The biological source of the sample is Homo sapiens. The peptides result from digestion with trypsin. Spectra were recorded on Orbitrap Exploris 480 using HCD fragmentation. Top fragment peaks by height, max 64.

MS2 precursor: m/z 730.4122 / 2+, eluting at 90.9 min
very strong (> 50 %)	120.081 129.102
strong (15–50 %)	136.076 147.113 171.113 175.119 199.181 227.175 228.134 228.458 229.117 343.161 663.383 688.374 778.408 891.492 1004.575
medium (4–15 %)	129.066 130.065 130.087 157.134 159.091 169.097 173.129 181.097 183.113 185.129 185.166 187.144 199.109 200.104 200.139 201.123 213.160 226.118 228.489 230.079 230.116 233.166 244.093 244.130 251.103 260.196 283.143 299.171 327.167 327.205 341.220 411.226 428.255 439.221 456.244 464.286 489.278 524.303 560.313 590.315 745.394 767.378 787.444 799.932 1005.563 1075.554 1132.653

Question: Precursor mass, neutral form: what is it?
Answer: Multiplying (m/z − 1.00728) by 2 gives a neutral mass of 1458.810 Da.

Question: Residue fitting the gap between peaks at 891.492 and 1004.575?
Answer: The gap comes to 113.083. The residue that fits is leucine or isoleucine (L/I), residue mass 113.084.

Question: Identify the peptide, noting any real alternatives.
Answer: LDNLLLDAQGFLK 99%

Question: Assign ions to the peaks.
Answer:
y1 +K: 147.113
y2 +L: 260.196
y4 +GF: 464.286
y6 +AQ: 663.383
y7 +D: 778.408
y8 +L: 891.492
y9 +L: 1004.575
b2 +LD: 229.117
b3 +N: 343.161
b4 +L: 456.244
y1-H2O: 129.102
y1-NH3: 130.087
b4-NH3: 439.221
a2: 201.123
NLL internal: 341.220
Imm-F: 120.081

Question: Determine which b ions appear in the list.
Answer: b2, b3 and b4.